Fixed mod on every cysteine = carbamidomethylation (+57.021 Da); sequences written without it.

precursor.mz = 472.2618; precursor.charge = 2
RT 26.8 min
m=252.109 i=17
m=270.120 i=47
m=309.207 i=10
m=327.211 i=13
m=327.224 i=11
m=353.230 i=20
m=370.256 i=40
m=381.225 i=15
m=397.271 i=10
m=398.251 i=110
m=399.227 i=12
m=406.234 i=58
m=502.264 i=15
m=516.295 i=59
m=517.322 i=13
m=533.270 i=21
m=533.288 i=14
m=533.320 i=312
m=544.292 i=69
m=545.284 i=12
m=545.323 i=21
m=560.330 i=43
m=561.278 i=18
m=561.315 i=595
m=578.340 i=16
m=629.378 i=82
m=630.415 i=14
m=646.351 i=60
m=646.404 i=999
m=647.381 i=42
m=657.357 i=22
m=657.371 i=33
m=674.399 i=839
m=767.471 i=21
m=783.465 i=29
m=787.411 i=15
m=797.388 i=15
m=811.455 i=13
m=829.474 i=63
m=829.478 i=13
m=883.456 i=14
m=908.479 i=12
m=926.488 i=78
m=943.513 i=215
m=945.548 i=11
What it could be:
#1 RGLAYIHN (weak, 50%)
#2 RGLAYLHN (weak, 50%)
Leucine and isoleucine cannot be told apart here.
What each peak is (first sequence):
| m/z | ion |
|---|---|
| 270.120 | y2 |
| 787.411 | y7 |
| 327.211 | b3 |
| 398.251 | b4 |
| 561.315 | b5 |
| 674.399 | b6 |
| 811.455 | b7 |
| 406.234 | b7²⁺ |
| 252.109 | y2-H2O |
| 309.207 | b3-H2O |
| 381.225 | b4-NH3 |
| 544.292 | b5-NH3 |
| 657.371 | b6-NH3 |
| 370.256 | a4 |
| 533.320 | a5 |
| 646.404 | a6 |
| 783.465 | a7 |
| 943.513 | parent |

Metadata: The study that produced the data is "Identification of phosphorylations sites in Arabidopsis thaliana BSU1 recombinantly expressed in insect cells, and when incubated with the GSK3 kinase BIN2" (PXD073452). Species: Arabidopsis thaliana. Peptides were generated by digestion with chymotrypsin.